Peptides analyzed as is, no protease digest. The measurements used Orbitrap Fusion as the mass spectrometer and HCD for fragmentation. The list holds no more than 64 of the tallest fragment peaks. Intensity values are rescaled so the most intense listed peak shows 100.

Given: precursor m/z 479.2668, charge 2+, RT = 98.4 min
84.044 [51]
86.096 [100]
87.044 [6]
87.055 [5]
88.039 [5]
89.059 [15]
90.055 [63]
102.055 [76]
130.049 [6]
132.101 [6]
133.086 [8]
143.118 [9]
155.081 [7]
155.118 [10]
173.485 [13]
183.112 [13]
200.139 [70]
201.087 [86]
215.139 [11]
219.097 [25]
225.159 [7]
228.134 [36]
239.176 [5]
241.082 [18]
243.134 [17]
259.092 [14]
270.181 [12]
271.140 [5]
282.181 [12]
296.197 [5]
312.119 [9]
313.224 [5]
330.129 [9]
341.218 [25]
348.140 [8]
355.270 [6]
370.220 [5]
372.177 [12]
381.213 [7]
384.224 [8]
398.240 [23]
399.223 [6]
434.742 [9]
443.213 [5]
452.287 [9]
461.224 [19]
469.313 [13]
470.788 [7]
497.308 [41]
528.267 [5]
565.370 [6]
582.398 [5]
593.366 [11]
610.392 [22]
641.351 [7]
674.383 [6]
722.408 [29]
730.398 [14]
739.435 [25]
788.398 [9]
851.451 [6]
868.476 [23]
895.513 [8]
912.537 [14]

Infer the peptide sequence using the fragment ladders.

With m/z 479.2668 and charge 2+, the precursor has a neutral mass of 956.519 Da.

y ladder as read from the C-terminus, with water plus a proton (19.018) as the base:
y1 90.055: +71.037 = A
y2 219.097: +129.042 = E
y3 348.140: +129.043 = E
y4 461.224: +113.084 = L/I
y(n) 730.398: +269.174 = a gap that fits L/I + R (order open)
Going from the last y ion to the whole peptide (MH+): 227.13 = a gap that fits A + R, or L/I + N, or Q + V (order open)

Start at 1.007 (a proton) and follow the b series from the N-terminus:
b2 228.134: +227.127 = a gap that fits A + R, or L/I + N, or Q + V (order open)
b3 341.218: +113.084 = L/I
b4 398.240: +57.022 = G
b5 497.308: +99.068 = V
b6 610.392: +113.084 = L/I
b7 739.435: +129.043 = E
b8 868.476: +129.041 = E
Subtract the last b ion from the whole peptide (MH+, less water): 71.04 = A

Sequence with mass gaps: <gap 227.127>LGVLEEA. Any L could be I.

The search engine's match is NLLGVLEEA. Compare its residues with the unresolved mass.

NL weighs 227.127, for the gap of 227.127.
The peptide's calculated mass is 956.518 Da.

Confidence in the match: confident, 99%
Interpreted peaks: 84.044 (imm. E-H2O), 86.096 (imm. L/I), 87.055 (a1), 90.055 (y1), 102.055 (imm. E), 200.139 (a2), 201.087 (y2-H2O), 215.139 (internal LE-CO), 219.097 (y2), 228.134 (b2), 241.082 (internal EE-H2O), 243.134 (internal LE), 259.092 (internal EE), 270.181 (internal LGV), 313.224 (a3), 330.129 (y3-H2O), 341.218 (b3), 348.140 (y3), 372.177 (internal LEE), 381.213 (b4-NH3), 398.240 (b4), 399.223 (internal GVLE), 443.213 (y4-H2O), 461.224 (y4), 469.313 (a5), 497.308 (b5), 582.398 (a6), 593.366 (b6-NH3), 610.392 (b6), 722.408 (b7-NH3), 730.398 (y7), 739.435 (b7), 851.451 (b8-NH3), 868.476 (b8)